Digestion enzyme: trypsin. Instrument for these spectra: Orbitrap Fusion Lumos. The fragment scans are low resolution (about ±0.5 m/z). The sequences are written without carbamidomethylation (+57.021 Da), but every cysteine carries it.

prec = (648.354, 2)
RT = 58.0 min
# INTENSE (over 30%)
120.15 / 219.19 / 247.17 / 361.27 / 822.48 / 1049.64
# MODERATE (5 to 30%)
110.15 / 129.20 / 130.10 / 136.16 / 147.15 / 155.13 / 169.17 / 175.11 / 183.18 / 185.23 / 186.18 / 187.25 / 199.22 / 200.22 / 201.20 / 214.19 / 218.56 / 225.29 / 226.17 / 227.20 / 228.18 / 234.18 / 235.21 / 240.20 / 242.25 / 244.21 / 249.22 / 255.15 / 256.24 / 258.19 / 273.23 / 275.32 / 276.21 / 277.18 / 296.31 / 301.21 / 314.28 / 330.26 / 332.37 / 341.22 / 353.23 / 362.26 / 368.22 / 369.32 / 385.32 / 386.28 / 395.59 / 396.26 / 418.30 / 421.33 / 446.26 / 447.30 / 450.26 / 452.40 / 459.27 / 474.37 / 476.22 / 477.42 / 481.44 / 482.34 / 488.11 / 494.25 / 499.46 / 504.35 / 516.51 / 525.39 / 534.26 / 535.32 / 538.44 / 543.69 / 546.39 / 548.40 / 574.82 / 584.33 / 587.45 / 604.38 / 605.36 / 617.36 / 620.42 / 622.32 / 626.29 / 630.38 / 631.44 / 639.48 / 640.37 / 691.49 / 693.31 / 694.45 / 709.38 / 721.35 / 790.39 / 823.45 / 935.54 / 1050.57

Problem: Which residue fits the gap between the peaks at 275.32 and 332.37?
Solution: For a gap of 57.05, the match is glycine (G), with residue mass 57.02.

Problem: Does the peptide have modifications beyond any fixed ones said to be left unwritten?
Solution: Modified: yes (dioxidation on M6).

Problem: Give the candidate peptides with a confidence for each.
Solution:
1. FVNILM[Dioxidation]VDGKK (prob. 90%)

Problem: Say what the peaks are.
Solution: y1 at 147.15 | a2 at 219.19 | b2 at 247.17 | y2-NH3 at 258.19 | y2 at 275.32 | y3-H2O at 314.28 | y3 at 332.37 | b3 at 361.27 | b3 M+1 at 362.26 | y4 at 447.30 | y8-H2O 2+ at 459.27 | b4 at 474.37 | y9 2+ at 525.39 | y5 at 546.39 | y10 2+ at 574.82 | b5 at 587.45 | prec-H2O 2+ at 639.48 | y6 at 709.38 | y7 at 822.48 | y7 M+1 at 823.45 | y8 at 935.54 | y9 at 1049.64 | y9 M+1 at 1050.57